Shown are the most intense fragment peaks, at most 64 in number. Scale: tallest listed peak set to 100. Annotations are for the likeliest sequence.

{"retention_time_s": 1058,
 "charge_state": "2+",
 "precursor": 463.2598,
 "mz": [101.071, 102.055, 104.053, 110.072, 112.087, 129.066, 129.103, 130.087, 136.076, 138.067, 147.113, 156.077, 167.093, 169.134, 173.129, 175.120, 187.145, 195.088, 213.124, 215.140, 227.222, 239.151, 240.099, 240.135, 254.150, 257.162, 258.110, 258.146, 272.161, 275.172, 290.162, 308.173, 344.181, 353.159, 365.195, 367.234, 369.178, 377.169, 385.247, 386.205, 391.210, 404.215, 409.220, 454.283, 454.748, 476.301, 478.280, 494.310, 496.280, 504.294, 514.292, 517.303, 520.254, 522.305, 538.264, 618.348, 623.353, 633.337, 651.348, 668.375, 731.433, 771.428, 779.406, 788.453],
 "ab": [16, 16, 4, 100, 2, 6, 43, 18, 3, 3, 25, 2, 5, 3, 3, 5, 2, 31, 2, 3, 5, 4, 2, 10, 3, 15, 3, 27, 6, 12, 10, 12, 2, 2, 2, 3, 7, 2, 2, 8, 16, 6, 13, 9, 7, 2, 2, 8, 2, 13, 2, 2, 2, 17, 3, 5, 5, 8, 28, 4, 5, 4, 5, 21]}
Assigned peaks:
y(1): 147.113
y(2): 275.172
y(3): 404.215
y(4): 517.303
y(5): 618.348
y(6): 731.433
y(7): 788.453
b(2): 195.088
b(3): 308.173
b(4): 409.220
b(5): 522.305
b(6): 651.348
b(7): 779.406
y(1)-18: 129.103
y(1)-17: 130.087
y(2)-18: 257.162
y(2)-17: 258.146
y(3)-18: 386.205
y(7)-17: 771.428
b(3)-18: 290.162
b(4)-18: 391.210
b(5)-18: 504.294
b(6)-18: 633.337
a(2): 167.093
a(5): 494.310
a(6): 623.353
parent-17^2: 454.748
internal LT-28: 187.145
internal LT: 215.140
internal EQ-18: 240.099
internal GLT-18: 254.150
internal EQ: 258.110
internal GLT: 272.161
internal TIE: 344.181
internal GLTI: 385.247
Q immonium: 101.071
E immonium: 102.055
H immonium: 110.072
Possible identities:
1) HGLTIEQK (firm, 99%)
Formula: C40H68N12O13
Calculated monoisotopic mass: 924.5029 Da
Explained intensity: 85%
Backbone bonds with an ion: 7 of 7
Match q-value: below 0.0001
Organism: Danio rerio
Neutral mass: 924.505 Da

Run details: Organism(s): Danio rerio. Digestion: trypsin. Fragmentation technique: HCD.